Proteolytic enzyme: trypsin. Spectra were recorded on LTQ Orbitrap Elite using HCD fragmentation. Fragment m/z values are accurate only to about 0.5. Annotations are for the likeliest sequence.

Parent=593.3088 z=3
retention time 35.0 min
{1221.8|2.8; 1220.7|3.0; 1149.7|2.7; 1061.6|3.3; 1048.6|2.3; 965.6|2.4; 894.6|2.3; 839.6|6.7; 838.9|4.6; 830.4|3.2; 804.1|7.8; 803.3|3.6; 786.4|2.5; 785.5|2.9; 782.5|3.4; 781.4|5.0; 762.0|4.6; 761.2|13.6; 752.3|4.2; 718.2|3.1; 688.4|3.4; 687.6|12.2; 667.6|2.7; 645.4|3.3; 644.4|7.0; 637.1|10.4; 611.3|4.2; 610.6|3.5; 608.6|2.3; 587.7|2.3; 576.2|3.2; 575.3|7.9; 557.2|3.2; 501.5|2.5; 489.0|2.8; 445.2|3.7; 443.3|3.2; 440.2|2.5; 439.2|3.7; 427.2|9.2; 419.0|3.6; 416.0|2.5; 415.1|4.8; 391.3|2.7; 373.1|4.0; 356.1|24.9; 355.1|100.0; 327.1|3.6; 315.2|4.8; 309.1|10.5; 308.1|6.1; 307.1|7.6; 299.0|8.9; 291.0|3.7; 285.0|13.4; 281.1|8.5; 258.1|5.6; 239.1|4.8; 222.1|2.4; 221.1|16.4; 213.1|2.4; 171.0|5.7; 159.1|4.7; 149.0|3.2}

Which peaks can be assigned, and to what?
mz,ion
644.4,y6
781.4,y7 +H
894.6,y8 +I
299.0,y8 3+
965.6,y9 +A
608.6,y11 2+ +SY
637.1,y12 2+ +G
687.6,y13 2+ +T
761.2,y14 2+ +F
838.9,y16 2+ +GV
159.1,b2 +TG
315.2,y3-H2O
645.4,y6 iso1

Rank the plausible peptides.
TGVFTGSYAIHPITGEK (confidence 0.99)